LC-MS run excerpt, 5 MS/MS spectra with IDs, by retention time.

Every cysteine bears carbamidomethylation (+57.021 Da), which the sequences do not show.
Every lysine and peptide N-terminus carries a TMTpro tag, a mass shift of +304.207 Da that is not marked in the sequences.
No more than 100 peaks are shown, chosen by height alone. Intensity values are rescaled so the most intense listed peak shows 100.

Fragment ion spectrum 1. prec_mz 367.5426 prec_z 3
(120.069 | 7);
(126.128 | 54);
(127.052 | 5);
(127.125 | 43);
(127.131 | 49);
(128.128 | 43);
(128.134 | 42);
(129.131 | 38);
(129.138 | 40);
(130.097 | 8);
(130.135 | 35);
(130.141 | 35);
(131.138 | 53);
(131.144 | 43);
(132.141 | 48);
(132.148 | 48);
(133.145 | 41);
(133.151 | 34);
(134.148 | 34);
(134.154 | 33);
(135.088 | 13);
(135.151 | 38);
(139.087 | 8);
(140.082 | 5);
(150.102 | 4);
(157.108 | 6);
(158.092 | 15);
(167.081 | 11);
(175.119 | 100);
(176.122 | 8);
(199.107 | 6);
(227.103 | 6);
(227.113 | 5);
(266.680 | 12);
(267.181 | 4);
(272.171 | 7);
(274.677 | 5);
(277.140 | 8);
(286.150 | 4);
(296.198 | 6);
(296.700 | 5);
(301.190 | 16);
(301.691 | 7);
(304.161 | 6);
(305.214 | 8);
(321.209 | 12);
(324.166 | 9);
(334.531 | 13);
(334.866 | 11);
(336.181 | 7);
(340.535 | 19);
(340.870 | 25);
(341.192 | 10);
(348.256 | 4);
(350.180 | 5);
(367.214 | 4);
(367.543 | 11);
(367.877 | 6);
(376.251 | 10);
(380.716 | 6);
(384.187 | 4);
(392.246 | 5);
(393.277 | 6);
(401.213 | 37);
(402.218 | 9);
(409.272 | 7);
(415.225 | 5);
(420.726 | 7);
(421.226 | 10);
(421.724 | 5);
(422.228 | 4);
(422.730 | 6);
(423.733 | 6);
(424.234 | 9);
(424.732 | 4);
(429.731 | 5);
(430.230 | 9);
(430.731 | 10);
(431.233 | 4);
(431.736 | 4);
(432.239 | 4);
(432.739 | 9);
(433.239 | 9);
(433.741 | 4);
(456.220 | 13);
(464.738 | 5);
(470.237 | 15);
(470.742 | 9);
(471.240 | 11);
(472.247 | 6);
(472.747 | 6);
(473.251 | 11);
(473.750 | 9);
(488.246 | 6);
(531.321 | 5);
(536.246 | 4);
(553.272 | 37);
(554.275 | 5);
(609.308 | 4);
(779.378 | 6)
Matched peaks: y1 +R at 175.119 | y2 +P at 272.171 | y3 +S(-h2o) at 341.192 | y4 +D at 456.220 | y5 +P at 553.272 | y5²⁺ at 277.140 | b1 +S at 392.246 | b2²⁺ +R at 274.677 | b4²⁺ +PD at 380.716 | b5²⁺ +S(-h2o) at 415.225 | y1-H2O at 157.108 | y1-NH3 at 158.092 | y3-NH3 at 324.166 | y5-NH3 at 536.246 | b2-NH3 at 531.321 | p³⁺ at 367.543 | intact tag at 305.214 | tag reporter at 126.128 | tag reporter at 127.125 | tag reporter at 127.131 | tag reporter at 128.128 | tag reporter at 128.134 | tag reporter at 129.131 | tag reporter at 129.138 | tag reporter at 130.135 | tag reporter at 130.141 | tag reporter at 131.138 | tag reporter at 131.144 | tag reporter at 132.141 | tag reporter at 132.148 | tag reporter at 133.145 | tag reporter at 133.151 | tag reporter at 134.148 | tag reporter at 134.154 | tag reporter at 135.151 | y1 isotope at 176.122 | p³⁺ isotope at 367.877 | y5 isotope at 554.275
Candidate: SRPDS(-h2o)PR, 0.90
Mods: dehydration on S5
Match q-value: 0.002

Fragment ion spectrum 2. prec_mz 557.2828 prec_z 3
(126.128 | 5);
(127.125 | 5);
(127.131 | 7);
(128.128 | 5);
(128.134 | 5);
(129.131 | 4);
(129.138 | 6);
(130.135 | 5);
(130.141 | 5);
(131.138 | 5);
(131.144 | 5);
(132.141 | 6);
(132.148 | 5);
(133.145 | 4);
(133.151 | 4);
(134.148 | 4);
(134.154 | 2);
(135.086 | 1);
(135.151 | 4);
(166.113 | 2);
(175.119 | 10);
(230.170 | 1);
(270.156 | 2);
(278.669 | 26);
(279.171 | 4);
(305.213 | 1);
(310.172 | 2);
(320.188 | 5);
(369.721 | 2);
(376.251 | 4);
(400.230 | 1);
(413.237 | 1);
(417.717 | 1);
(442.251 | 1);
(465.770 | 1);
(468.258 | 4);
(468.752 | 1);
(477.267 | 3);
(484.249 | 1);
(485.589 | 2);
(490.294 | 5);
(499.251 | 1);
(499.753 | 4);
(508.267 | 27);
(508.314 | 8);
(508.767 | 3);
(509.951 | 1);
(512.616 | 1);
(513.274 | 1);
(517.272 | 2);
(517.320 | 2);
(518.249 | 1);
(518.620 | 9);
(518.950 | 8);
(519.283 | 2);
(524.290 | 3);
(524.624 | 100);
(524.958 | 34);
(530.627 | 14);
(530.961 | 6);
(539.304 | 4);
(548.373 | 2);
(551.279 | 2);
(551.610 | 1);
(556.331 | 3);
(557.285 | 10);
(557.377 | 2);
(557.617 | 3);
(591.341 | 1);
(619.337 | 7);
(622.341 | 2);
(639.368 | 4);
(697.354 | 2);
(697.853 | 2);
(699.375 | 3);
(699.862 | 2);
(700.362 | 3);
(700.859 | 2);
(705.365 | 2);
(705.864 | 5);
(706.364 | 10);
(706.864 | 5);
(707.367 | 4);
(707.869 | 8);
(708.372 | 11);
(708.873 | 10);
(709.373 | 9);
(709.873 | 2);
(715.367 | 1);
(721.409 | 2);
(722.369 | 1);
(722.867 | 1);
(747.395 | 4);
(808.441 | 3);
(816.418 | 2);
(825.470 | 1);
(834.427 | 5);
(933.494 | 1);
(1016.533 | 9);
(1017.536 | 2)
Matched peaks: y1 +R at 175.119 | y2²⁺ +R at 166.113 | y4²⁺ +PQ at 278.669 | b1 +A at 376.251 | b2 +N at 490.294 | b3 +E at 619.337 | b4 +Q at 747.395 | b5 +S at 834.427 | b6 +V at 933.494 | y3-NH3 at 442.251 | y4-NH3 at 539.304 | y4-NH3²⁺ at 270.156 | y5-H3PO4 at 639.368 | y5-H3PO4²⁺ at 320.188 | y6-H3PO4²⁺ at 369.721 | y7-H3PO4 at 825.470 | y7-H3PO4²⁺ at 413.237 | y8-H3PO4²⁺ at 477.267 | b5-H2O at 816.418 | b7-H3PO4 at 1016.533 | b10-H3PO4²⁺ at 699.375 | a3 at 591.341 | p-H3PO4³⁺ at 524.624 | p-H2O³⁺ at 551.279 | p³⁺ at 557.285 | intact tag at 305.213 | tag reporter at 126.128 | tag reporter at 127.125 | tag reporter at 127.131 | tag reporter at 128.128 | tag reporter at 128.134 | tag reporter at 129.131 | tag reporter at 129.138 | tag reporter at 130.135 | tag reporter at 130.141 | tag reporter at 131.138 | tag reporter at 131.144 | tag reporter at 132.141 | tag reporter at 132.148 | tag reporter at 133.145 | tag reporter at 133.151 | tag reporter at 134.148 | tag reporter at 134.154 | tag reporter at 135.151 | y4²⁺ isotope at 279.171 | p-H3PO4³⁺ isotope at 524.958 | p-H2O³⁺ isotope at 551.610 | p³⁺ isotope at 557.617 | b7-H3PO4 isotope at 1017.536
Candidate: ANEQSVT(ph)PQRR, 0.99
Mods: phosphorylation on T7
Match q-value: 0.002

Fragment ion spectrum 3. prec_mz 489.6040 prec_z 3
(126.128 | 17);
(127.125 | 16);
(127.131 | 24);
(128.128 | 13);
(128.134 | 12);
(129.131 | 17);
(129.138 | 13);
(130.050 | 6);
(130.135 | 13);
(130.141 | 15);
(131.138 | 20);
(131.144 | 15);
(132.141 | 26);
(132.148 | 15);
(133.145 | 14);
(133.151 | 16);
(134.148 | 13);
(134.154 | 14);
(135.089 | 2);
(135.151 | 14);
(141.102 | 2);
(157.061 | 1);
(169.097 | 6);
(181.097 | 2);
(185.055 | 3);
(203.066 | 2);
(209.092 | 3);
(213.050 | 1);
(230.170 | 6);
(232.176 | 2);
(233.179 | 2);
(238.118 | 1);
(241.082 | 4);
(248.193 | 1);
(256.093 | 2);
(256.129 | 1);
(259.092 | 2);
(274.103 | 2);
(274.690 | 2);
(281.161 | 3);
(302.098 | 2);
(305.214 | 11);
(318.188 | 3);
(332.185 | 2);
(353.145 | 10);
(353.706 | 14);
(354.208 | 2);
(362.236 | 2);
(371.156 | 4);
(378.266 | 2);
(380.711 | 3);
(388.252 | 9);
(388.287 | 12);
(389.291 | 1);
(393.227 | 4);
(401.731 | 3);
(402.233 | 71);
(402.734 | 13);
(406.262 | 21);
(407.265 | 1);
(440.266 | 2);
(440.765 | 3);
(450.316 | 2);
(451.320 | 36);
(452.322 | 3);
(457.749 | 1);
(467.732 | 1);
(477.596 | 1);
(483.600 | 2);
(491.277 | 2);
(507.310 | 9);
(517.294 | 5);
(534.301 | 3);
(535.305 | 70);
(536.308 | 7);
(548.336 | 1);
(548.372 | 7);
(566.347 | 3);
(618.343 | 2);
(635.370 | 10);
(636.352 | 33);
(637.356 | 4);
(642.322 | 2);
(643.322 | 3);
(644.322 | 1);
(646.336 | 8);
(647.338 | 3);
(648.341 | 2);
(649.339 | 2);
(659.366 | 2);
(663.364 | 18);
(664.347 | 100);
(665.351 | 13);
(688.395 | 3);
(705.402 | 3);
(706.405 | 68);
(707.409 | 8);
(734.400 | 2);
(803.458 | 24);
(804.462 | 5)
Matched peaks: y1 +K at 451.320 | y2 +D at 566.347 | y3 +S(-h2o) at 635.370 | y3²⁺ at 318.188 | y4 +A at 706.405 | y4²⁺ at 353.706 | y5 +P at 803.458 | y5²⁺ at 402.233 | b1 +T at 406.262 | b2 +E at 535.305 | b3 +E at 664.347 | y2-H2O at 548.336 | y3-NH3 at 618.343 | y4-H2O at 688.395 | y5-H2O²⁺ at 393.227 | y6-H2O²⁺ at 457.749 | b2-H2O at 517.294 | b3-H2O at 646.336 | a1 at 378.266 | a2 at 507.310 | a3 at 636.352 | p-H2O³⁺ at 483.600 | PA-CO internal at 141.102 | S(-h2o)D-CO internal at 157.061 | PA internal at 169.097 | S(-h2o)D internal at 185.055 | PAS(-h2o) internal at 238.118 | EE-H2O internal at 241.082 | AS(-h2o)D internal at 256.093 | EE internal at 259.092 | PAS(-h2o)D internal at 353.145 | intact tag at 305.214 | tag reporter at 126.128 | tag reporter at 127.125 | tag reporter at 127.131 | tag reporter at 128.128 | tag reporter at 128.134 | tag reporter at 129.131 | tag reporter at 129.138 | tag reporter at 130.135 | tag reporter at 130.141 | tag reporter at 131.138 | tag reporter at 131.144 | tag reporter at 132.141 | tag reporter at 132.148 | tag reporter at 133.145 | tag reporter at 133.151 | tag reporter at 134.148 | tag reporter at 134.154 | tag reporter at 135.151 | y4²⁺ isotope at 354.208 | y5²⁺ isotope at 402.734 | b1 isotope at 407.265 | y1 isotope at 452.322 | b2 isotope at 536.308 | a3 isotope at 637.356 | b3-H2O isotope at 647.338 | b3-H2O 2nd isotope at 648.341 | b3 isotope at 665.351 | y4 isotope at 707.409 | y5 isotope at 804.462
Candidate: TEEPAS(-h2o)DK, 0.90
Mods: dehydration on S6
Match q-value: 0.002

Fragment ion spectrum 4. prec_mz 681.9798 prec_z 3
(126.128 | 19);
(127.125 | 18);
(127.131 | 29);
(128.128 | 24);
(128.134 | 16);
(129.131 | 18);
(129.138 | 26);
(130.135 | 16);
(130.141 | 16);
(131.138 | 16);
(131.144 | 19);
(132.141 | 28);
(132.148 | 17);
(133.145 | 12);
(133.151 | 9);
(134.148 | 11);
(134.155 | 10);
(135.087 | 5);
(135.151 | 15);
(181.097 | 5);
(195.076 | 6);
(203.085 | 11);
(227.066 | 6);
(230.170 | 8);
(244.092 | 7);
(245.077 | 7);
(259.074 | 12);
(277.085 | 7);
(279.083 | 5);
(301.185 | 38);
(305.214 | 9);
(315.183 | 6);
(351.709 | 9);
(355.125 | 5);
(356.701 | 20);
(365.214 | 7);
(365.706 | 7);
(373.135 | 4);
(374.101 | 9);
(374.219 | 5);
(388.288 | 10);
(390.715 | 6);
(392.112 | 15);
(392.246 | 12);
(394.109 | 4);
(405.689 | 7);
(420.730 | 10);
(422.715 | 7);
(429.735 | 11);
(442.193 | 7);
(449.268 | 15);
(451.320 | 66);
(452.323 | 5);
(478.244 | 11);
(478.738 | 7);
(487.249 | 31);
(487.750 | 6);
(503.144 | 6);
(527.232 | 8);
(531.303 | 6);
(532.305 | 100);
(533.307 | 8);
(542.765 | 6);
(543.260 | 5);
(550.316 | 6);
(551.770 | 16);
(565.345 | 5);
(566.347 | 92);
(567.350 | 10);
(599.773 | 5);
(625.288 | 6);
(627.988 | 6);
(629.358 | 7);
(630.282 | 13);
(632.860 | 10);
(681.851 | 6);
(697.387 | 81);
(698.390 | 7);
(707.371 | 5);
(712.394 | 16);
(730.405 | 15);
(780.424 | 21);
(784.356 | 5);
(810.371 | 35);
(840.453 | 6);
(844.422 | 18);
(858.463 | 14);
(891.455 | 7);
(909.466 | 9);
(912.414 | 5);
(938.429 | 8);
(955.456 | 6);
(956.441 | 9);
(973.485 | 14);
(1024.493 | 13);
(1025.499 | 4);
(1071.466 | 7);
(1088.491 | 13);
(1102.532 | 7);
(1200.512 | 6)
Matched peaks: y1 +K at 451.320 | y2 +D at 566.347 | y3 +M at 697.387 | y4 +M(ox) at 844.422 | y4²⁺ at 422.715 | y6 +DE at 1088.491 | b1 +S at 392.246 | b2 +G at 449.268 | b3 +T(ph) at 630.282 | b6 +PTQ at 956.441 | b7 +D at 1071.466 | b8 +E at 1200.512 | y4-CH4SO at 780.424 | y4-CH4SO²⁺ at 390.715 | y5-CH4SO at 909.466 | y5-H2O at 955.456 | y6-CH4SO at 1024.493 | y7-H2O²⁺ at 599.773 | b3-H3PO4 at 532.305 | b4-H3PO4 at 629.358 | b5-H3PO4 at 730.405 | b5-H2O at 810.371 | b6-H3PO4 at 858.463 | b6-H2O at 938.429 | b7-H3PO4 at 973.485 | b8-H3PO4 at 1102.532 | DE-H2O internal at 227.066 | QD internal at 244.092 | DE internal at 245.077 | EM(ox)-H2O internal at 259.074 | EM(ox) internal at 277.085 | M(ox)M internal at 279.083 | QDE-H2O internal at 355.125 | QDE internal at 373.135 | DEM(ox)-H2O internal at 374.101 | DEM(ox) internal at 392.112 | M(ox)MD internal at 394.109 | PTQD internal at 442.193 | intact tag at 305.214 | tag reporter at 126.128 | tag reporter at 127.125 | tag reporter at 127.131 | tag reporter at 128.128 | tag reporter at 128.134 | tag reporter at 129.131 | tag reporter at 129.138 | tag reporter at 130.135 | tag reporter at 130.141 | tag reporter at 131.138 | tag reporter at 131.144 | tag reporter at 132.141 | tag reporter at 132.148 | tag reporter at 133.145 | tag reporter at 133.151 | tag reporter at 134.148 | tag reporter at 134.155 | tag reporter at 135.151 | y1 isotope at 452.323 | b3-H3PO4 isotope at 533.307 | y2 isotope at 567.350 | y3 isotope at 698.390 | y6-CH4SO isotope at 1025.499
Candidate: SGT(ph)PTQDEM(ox)MDK, 0.99
Mods: phosphorylation on T3 and oxidation on M9
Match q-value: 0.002

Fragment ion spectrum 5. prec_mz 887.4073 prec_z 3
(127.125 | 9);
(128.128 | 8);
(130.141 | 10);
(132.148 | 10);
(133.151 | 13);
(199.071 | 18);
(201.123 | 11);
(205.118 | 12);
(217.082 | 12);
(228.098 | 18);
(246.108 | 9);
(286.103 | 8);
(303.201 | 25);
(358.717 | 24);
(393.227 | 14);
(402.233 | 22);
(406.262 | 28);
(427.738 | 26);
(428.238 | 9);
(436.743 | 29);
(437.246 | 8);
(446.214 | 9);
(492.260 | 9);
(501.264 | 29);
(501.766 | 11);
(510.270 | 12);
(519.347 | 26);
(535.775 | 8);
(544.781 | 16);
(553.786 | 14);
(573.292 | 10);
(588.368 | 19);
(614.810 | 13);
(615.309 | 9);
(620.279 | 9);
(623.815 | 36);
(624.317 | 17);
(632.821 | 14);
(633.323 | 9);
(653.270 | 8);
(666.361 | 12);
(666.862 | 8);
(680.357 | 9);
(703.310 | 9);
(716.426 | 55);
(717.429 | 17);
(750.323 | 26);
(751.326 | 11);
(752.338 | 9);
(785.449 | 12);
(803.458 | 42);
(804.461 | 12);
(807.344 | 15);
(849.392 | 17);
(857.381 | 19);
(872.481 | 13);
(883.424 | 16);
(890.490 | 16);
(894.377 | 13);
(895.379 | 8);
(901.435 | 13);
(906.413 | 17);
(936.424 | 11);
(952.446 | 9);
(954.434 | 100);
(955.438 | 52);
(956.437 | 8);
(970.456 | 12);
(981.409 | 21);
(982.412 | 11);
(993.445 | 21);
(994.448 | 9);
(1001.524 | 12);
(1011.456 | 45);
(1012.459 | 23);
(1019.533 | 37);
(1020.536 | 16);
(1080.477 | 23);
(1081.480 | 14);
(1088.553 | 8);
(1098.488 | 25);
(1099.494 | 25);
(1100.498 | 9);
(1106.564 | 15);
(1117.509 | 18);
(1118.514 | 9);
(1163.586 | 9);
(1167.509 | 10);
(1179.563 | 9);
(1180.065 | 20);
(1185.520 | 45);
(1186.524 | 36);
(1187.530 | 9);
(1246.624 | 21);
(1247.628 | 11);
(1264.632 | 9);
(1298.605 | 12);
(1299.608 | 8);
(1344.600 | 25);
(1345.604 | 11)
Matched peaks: y2 +VS at 205.118 | y6 at 703.310 | y8 +PG at 857.381 | y9 +P at 954.434 | y10 +G at 1011.456 | y11 +S at 1098.488 | y12 +S at 1185.520 | y13 +L at 1298.605 | b1 +T at 406.262 | b2 +L at 519.347 | b5 +S(ph)QS at 901.435 | b7 +SE at 1117.509 | y9-H2O at 936.424 | y10-H2O at 993.445 | y11-H2O at 1080.477 | y12-H2O at 1167.509 | b3-H3PO4 at 588.368 | b4-H3PO4 at 716.426 | b5-H3PO4 at 803.458 | b5-H2O at 883.424 | b6-H3PO4 at 890.490 | b6-H2O at 970.456 | b7-H3PO4 at 1019.533 | b8-H3PO4 at 1106.564 | b9-H3PO4 at 1163.586 | b10-H3PO4 at 1264.632 | b10-H2O at 1344.600 | b21-H3PO4²⁺ at 1179.563 | SE-H2O internal at 199.071 | LS internal at 201.123 | SE internal at 217.082 | SGT-H2O internal at 228.098 | SGT internal at 246.108 | PGHTME internal at 653.270 | tag reporter at 127.125 | tag reporter at 128.128 | tag reporter at 130.141 | tag reporter at 132.148 | tag reporter at 133.151 | b4-H3PO4 isotope at 717.429 | b5-H3PO4 isotope at 804.461 | y9 isotope at 955.438 | y9 2nd isotope at 956.437 | y10-H2O isotope at 994.448 | y10 isotope at 1012.459 | b7-H3PO4 isotope at 1020.536 | y11-H2O isotope at 1081.480 | y11 isotope at 1099.494 | y11 2nd isotope at 1100.498 | b7 isotope at 1118.514 | b21-H3PO4²⁺ isotope at 1180.065 | y12 isotope at 1186.524 | y12 2nd isotope at 1187.530 | y13 isotope at 1299.608 | b10-H2O isotope at 1345.604
Candidate: TLS(ph)QSSESGTLSSGPPGHTMEVS, 0.99
Mods: phosphorylation on S3
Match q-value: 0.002

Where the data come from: The sample derives from Homo sapiens. Conditions of this sample: run type: fraction series; extract: Fe-NTA phosphopeptide enrichment; fraction: 19. The proteins were cleaved with trypsin. Fragmentation by HCD; spectra measured on Orbitrap Ascend.